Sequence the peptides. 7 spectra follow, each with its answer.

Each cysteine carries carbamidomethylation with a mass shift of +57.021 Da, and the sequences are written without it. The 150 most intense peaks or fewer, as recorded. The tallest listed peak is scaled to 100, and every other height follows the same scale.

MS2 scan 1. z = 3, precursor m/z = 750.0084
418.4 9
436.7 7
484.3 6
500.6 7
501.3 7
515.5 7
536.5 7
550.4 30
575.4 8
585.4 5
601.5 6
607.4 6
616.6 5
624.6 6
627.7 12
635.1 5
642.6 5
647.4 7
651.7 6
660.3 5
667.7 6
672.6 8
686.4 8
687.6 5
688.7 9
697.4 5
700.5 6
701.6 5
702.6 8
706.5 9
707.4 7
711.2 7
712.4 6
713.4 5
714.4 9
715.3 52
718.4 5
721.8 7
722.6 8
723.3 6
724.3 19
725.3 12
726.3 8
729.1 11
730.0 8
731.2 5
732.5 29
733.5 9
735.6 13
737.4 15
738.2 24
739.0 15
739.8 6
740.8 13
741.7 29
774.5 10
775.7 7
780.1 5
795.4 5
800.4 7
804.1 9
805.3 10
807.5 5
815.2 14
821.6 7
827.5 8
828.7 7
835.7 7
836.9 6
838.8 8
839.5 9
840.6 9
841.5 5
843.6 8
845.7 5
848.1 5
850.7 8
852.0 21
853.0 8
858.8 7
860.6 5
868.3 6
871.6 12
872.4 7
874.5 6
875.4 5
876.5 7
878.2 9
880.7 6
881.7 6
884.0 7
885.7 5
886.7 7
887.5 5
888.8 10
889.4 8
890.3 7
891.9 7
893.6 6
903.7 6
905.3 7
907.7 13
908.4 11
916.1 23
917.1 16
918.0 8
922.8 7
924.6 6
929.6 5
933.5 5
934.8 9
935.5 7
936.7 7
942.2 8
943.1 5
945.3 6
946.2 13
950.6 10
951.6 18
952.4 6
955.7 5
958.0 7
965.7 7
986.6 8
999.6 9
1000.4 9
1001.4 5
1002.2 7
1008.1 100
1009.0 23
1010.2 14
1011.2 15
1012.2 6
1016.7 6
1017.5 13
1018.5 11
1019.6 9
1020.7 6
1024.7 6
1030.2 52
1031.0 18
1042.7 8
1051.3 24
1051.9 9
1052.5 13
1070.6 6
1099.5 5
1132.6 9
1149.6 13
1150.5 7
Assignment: HTEEEVM[Oxidation]QVMDEDLQALSK
Conf.: almost certain, 99%
Error: -0.1 ppm
Share of listed intensity explained: 17%
Bond coverage: 7 of 18
Protein's organism: Magallana gigas
Assignments: 1008.1 b17^2, 550.4 b9^2, 916.1 b15^2, 852.0 b14^2, 951.6 b16^2, 1149.6 y10, 774.5 y7, 1000.4 b8, 418.4 y4, 575.4 y10^2, 1150.5 y10 13C, 1001.4 b8 13C, 1099.5 b9

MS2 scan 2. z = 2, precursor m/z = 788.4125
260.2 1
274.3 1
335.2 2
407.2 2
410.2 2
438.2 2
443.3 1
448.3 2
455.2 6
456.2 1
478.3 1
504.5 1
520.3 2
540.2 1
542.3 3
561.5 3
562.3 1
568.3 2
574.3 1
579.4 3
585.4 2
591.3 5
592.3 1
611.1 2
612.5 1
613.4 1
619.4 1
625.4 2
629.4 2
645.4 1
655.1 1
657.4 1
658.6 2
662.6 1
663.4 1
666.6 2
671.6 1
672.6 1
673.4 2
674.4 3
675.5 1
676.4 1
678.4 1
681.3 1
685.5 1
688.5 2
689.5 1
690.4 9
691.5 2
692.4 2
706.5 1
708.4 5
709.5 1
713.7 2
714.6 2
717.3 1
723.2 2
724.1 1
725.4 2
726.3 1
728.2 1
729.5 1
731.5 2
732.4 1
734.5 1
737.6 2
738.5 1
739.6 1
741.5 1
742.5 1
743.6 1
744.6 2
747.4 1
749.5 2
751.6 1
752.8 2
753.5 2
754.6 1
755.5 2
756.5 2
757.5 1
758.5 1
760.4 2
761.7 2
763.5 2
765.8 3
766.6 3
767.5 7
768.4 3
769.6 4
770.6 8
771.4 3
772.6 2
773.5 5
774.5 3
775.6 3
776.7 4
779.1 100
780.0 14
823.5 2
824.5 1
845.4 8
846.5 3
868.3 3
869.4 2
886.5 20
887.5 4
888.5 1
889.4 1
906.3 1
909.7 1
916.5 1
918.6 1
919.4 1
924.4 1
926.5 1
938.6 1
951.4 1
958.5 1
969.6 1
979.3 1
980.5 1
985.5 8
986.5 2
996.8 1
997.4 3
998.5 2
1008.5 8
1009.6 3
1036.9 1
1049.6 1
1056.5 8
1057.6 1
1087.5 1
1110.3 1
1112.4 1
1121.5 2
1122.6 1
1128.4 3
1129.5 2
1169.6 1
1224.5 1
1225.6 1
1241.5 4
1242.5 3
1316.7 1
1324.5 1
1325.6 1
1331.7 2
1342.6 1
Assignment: MQFIAVTPPSTEVR
Conf.: almost certain, 99%
Error: -1.4 ppm
Share of listed intensity explained: 39%
Bond coverage: 2 of 13
Assignments: 779.1 precursor-H2O^2, 886.5 y8, 690.4 b6, 985.5 y9 or b9, 1056.5 y10, 767.5 y7-H2O, 773.5 b7-H2O, 887.5 y8 13C, 673.4 b6-NH3, 691.5 b6 13C, 1057.6 y10 13C

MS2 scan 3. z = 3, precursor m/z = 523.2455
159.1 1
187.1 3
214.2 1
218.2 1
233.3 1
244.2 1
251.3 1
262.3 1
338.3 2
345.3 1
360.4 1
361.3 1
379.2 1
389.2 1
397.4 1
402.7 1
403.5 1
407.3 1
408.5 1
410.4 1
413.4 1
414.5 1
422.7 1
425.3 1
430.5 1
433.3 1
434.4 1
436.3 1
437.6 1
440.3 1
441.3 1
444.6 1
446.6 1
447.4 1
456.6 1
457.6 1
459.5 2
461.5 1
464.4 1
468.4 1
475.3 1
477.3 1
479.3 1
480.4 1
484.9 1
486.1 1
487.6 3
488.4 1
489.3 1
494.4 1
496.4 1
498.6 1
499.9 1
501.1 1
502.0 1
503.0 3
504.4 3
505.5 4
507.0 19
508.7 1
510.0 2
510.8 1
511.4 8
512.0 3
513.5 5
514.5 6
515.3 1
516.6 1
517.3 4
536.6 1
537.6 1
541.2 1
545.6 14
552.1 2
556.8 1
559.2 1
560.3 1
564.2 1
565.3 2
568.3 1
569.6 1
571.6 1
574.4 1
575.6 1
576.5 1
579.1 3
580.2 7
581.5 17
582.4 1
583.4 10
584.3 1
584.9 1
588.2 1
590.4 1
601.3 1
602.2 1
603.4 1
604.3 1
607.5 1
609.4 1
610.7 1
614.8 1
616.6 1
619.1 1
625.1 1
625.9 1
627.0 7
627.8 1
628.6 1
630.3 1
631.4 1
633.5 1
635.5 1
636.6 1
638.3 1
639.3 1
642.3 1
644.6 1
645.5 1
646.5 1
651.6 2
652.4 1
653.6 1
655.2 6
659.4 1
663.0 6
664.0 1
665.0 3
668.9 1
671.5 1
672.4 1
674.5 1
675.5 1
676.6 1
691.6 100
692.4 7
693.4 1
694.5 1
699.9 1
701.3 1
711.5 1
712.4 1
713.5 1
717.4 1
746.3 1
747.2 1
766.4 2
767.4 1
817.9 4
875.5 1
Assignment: GEGYDELETVDKGR
Conf.: highly likely, 90%
Error: -1.0 ppm
Share of listed intensity explained: 36%
Bond coverage: 5 of 13
Assignments: 691.6 y12^2, 581.5 y10^2, 663.0 y11^2, 187.1 b2, 338.3 y6^2, 459.5 y8^2

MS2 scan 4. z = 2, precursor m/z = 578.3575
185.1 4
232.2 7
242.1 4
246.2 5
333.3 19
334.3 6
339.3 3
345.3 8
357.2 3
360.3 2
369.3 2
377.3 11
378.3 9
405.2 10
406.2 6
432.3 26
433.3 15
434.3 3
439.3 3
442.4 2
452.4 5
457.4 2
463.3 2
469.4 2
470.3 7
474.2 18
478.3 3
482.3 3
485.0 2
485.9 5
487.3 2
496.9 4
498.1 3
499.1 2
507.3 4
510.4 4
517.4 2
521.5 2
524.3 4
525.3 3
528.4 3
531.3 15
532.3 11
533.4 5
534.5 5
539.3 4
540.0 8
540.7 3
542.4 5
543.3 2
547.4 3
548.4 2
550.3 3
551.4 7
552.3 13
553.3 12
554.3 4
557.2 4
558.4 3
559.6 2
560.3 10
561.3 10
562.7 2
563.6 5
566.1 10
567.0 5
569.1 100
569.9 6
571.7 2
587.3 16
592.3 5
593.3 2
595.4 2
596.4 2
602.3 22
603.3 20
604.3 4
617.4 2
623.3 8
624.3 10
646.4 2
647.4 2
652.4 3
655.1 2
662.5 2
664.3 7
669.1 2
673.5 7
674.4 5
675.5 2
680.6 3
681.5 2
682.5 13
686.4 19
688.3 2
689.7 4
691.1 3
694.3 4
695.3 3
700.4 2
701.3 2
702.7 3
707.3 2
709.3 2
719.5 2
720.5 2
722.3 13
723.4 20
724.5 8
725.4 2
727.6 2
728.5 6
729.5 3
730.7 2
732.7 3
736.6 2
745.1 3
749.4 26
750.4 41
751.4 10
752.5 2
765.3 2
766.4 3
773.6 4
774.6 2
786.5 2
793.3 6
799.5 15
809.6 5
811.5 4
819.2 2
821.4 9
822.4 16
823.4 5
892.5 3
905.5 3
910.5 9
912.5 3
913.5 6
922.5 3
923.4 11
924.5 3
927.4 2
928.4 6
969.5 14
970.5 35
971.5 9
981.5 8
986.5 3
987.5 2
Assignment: AATILVLEVAR
Conf.: almost certain, 99%
Error: -1.6 ppm
Share of listed intensity explained: 23%
Bond coverage: 7 of 10
Assignments: 569.1 precursor-H2O^2, 686.4 y6, 474.2 y4, 587.3 y5, 799.5 y7, 682.5 b7, 910.5 b9, 981.5 b10, 345.3 y3, 551.4 b6-H2O, 470.3 b5, 246.2 y2, 811.5 b8, 892.5 b9-H2O, 357.2 b4

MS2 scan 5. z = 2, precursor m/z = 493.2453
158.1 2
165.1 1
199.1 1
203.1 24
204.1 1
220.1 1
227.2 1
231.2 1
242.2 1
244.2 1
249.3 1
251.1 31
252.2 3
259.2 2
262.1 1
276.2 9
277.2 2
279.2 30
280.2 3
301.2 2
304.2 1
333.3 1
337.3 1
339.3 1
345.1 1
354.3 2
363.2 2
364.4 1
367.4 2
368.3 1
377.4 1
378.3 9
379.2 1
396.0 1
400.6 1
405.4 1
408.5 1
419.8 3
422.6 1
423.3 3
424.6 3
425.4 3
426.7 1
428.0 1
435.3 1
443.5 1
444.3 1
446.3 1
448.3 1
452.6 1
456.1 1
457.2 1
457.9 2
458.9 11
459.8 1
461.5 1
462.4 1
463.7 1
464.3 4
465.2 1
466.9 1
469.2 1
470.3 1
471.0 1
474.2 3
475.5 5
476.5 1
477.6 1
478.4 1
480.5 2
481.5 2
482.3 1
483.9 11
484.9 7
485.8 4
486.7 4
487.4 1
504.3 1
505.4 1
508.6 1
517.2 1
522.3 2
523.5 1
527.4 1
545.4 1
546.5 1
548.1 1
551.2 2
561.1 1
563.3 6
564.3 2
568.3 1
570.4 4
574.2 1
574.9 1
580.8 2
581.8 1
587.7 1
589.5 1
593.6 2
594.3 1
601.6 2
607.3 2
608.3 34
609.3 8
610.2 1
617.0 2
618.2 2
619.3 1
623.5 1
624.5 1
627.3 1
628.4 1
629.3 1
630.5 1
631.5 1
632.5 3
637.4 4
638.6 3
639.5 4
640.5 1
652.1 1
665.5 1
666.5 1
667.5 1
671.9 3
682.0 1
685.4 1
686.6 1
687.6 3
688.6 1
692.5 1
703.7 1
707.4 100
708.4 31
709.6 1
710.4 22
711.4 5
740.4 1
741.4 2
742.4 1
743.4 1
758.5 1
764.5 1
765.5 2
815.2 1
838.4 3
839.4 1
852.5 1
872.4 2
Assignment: FMVGSYGPK
Conf.: almost certain, 99%
Error: +2.2 ppm
Share of listed intensity explained: 53%
Bond coverage: 5 of 8
Assignments: 707.4 y7, 608.3 y6, 251.1 a2, 708.4 y7 13C, 279.2 b2, 483.9 precursor-H2O^2, 276.2 y5^2, 378.3 b3, 609.3 y6 13C, 464.3 y4, 838.4 y8, 419.8 y8^2, 379.2 b3 13C, 465.2 y4 13C

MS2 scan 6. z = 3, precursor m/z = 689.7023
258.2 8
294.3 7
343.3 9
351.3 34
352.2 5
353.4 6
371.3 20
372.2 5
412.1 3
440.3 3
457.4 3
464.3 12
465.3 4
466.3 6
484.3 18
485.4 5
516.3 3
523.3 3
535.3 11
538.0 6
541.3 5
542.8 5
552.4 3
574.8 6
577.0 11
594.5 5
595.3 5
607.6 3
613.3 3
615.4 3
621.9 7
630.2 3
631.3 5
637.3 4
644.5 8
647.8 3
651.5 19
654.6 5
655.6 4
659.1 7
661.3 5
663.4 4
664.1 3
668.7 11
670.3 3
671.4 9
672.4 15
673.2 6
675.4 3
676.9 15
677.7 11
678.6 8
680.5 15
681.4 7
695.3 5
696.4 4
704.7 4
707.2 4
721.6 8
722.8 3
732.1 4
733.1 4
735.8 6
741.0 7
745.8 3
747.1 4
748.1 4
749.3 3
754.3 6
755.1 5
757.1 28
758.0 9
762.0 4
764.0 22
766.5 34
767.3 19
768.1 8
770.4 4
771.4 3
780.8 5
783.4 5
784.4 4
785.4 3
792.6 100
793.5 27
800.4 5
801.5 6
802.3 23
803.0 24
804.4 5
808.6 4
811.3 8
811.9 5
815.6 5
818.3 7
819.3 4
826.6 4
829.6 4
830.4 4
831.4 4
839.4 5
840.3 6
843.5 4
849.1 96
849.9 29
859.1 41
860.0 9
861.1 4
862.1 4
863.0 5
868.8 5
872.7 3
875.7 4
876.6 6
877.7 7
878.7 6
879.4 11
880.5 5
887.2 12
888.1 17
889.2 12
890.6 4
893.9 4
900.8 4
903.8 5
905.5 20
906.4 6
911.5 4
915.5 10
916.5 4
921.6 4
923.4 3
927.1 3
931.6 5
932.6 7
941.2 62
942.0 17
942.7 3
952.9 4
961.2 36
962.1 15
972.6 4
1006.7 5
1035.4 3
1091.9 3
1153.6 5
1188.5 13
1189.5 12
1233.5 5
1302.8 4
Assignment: SVAIIGGGFLGSELACALGFK
Conf.: almost certain, 99%
Error: -1.0 ppm
Share of listed intensity explained: 46%
Bond coverage: 15 of 20
Assignments: 792.6 y16^2, 849.1 y17^2, 941.2 y19^2, 859.1 b18^2, 961.2 b20^2, 351.3 y3, 766.5 y7, 802.3 b17^2 or b9, 764.0 y15^2, 371.3 b4, 905.5 y18^2, 651.5 b14^2, 767.3 y7 13C, 484.3 b5, 464.3 y4, 577.0 y11^2, 879.4 y8, 535.3 y5, 915.5 b10, 258.2 b3, 294.3 y2, 485.4 b5 13C, 352.2 y3 13C, 695.3 y6, 372.2 b4 13C, 880.5 y8 13C, 916.5 b10 13C, 972.6 b11, 465.3 y4 13C

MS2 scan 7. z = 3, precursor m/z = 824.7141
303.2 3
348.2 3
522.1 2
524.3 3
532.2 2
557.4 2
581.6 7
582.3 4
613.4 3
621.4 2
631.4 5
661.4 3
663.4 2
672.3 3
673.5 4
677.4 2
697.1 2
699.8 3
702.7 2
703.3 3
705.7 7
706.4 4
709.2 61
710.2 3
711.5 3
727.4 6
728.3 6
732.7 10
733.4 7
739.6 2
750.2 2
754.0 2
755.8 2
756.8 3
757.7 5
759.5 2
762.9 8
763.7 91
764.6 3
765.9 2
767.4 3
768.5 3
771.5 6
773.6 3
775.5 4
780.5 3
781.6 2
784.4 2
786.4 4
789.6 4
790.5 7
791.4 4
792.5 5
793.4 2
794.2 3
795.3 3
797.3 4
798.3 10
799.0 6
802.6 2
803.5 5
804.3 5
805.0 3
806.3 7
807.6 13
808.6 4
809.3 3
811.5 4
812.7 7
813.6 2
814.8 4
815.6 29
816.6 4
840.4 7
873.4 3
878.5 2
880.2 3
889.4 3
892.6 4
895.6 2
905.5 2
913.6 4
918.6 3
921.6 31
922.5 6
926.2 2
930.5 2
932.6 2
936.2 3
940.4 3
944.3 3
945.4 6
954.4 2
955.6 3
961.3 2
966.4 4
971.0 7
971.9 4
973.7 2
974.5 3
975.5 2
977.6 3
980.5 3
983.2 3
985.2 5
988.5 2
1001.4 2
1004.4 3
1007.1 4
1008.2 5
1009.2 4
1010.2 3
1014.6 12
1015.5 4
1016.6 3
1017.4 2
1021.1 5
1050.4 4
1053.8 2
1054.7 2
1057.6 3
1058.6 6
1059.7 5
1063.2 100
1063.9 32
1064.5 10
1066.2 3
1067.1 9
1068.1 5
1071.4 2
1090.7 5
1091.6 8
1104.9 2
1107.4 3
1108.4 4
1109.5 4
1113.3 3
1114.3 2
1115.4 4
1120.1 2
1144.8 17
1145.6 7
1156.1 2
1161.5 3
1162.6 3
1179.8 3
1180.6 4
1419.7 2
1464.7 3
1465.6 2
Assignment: LAYPSVYVDGPYGEGHQDWYR
Conf.: almost certain, 99%
Error: +0.9 ppm
Share of listed intensity explained: 38%
Bond coverage: 8 of 20
Assignments: 1063.2 y18^2, 763.7 y19^3, 709.2 y18^3, 921.6 y15^2, 1144.8 y19^2, 1014.6 y17^2, 732.7 y12^2, 631.4 b6, 767.4 y5, 1162.6 b11, 1464.7 y12, 348.2 b3, 1465.6 y12 13C, 532.2 b5

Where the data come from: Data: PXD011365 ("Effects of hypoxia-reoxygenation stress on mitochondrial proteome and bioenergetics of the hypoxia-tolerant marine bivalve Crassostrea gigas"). Sample from Magallana gigas. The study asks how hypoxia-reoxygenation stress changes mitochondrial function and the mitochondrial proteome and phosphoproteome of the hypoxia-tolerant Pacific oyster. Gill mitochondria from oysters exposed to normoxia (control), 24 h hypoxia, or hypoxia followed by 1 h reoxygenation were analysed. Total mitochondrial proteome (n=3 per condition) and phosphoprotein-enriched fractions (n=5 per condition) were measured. Digestion protease: trypsin. Expect fragment mass errors of up to 0.5 m/z.